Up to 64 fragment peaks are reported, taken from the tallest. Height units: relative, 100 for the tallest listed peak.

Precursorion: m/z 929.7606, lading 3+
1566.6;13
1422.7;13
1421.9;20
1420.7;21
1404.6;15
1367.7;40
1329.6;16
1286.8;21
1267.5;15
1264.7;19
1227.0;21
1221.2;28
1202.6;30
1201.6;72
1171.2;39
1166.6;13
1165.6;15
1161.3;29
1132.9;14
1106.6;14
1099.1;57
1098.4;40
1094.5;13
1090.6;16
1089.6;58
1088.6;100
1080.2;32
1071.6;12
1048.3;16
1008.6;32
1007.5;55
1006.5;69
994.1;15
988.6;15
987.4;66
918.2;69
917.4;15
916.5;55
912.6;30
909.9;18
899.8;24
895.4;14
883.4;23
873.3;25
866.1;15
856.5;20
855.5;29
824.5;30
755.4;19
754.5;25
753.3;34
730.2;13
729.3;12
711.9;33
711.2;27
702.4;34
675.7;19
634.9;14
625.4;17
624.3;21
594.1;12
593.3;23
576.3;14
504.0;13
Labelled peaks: 576.3 y5+ | 1006.5 y9+ | 504.0 y9++ | 1420.7 y13+ | 711.2 y13++ | 1098.4 y21++ | 593.3 b6+ | 1094.5 b11+ | 1165.6 b12+ +A | 1367.7 b14+ +TT | 1106.6 b22++ | 1007.5 y9+ 13C | 1166.6 b12+ 13C | 1421.9 y13+ 13C
Peptide call: DGFEGSPSAM[Oxidation]VATTPTSEPSFVNLSDK (prob. 90%)
Modified residues: oxidation on M10
Chemical formula: C119H183N29O46S
Cleavages seen: 6 of 26
Neutral mass: 2786.260 Da
Residues the ladder does not order: D1-S6, P7-V11, P15-E18, P19-V22, N23-K27

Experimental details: Species in the dataset: Bathymodiolus thermophilus and Bathymodiolus azoricus. Sample conditions: material: gill tissue. Digestion: trypsin. MS2 resolution: low (0.5 m/z tolerance).